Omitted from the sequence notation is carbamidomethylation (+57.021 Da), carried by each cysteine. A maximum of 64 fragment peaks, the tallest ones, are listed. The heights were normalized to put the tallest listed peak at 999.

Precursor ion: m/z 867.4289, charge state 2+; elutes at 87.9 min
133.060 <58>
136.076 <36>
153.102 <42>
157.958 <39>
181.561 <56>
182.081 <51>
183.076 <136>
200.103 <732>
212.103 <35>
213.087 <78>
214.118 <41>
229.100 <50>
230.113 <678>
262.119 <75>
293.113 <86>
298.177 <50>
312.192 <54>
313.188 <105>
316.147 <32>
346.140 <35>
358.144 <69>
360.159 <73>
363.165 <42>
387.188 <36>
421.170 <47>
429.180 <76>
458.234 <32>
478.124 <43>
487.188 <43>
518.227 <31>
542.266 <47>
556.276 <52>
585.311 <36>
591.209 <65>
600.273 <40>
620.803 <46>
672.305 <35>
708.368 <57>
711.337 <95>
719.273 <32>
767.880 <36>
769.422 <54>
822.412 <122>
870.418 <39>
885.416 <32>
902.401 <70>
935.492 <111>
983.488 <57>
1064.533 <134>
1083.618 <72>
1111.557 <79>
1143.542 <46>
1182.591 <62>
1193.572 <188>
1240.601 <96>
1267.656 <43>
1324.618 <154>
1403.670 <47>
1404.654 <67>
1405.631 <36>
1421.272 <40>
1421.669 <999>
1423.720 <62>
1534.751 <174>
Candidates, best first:
- AQLPMEELNRIQEY (confidence 99%)
Mods: none; Formula: C75H120N20O25S; Mass error: -1.3 ppm; Explained intensity: 59%; Cleavages seen: 11 of 13; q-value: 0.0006; Observed mass: 1732.843 Da; Order not fixed by the main ion series: A1-Q2, I11-Q12
Peak labels: 182.081 (y(1)), 708.368 (y(5)), 822.412 (y(6)), 935.492 (y(7)), 1064.533 (y(8)), 1193.572 (y(9)), 1324.618 (y(10)), 1421.669 (y(11)), 711.337 (y(11)^2), 1534.751 (y(12)), 767.880 (y(12)^2), 200.103 (b(2)), 313.188 (b(3)), 1182.591 (b(10)), 1423.720 (b(12)), 293.113 (y(2)-H2O), 421.170 (y(3)-H2O), 1403.670 (y(11)-H2O), 1404.654 (y(11)-NH3), 183.076 (b(2)-NH3), 229.100 (PM internal), 358.144 (PME internal), 487.188 (PMEE internal), 600.273 (PMEEL internal), 136.076 (imm(Y))

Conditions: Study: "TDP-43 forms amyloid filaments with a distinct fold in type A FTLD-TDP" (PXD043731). Sampled organism(s): Homo sapiens. Proteolysis was carried out with chymotrypsin. The fragmentation method was HCD, and the measurements were made on Orbitrap Eclipse.